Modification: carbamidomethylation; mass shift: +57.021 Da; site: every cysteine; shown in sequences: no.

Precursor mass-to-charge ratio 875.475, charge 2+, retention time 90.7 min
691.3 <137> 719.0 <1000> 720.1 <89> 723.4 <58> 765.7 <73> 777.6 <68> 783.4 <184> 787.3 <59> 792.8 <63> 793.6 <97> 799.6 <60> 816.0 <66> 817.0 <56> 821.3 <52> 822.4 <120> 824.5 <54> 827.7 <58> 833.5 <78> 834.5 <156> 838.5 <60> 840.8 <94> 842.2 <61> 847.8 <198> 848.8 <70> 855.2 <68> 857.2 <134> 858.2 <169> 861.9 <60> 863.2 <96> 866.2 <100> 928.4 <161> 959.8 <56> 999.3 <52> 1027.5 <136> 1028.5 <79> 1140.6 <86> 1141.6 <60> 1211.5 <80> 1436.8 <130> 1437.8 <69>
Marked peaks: y8 = 928.4; y9 +V = 1027.5; y10 +L = 1140.6; y11 +A = 1211.5; y13 +PQ = 1436.8; y13^2+ = 719.0; y14^2+ +E = 783.4; b7 = 723.4; b8 +V = 822.4; precursor-H2O^2+ = 866.2; y9 isotope = 1028.5; y10 isotope = 1141.6; y13 isotope = 1437.8
First choice: AIEPQALVEFFGTLSK
Confidence: good
Modifications: none | Molecular formula: C82H128N18O24 | Theoretical neutral mass: 1748.9349 Da | Cleavages seen: 6 of 15 | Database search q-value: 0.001 | Peptide ends: one end was not made by the enzyme

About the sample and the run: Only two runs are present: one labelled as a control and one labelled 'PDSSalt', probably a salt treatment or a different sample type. For digestion, trypsin was used. The data were collected using CID fragmentation. Low-resolution MS/MS; allow 0.5 m/z on fragment masses.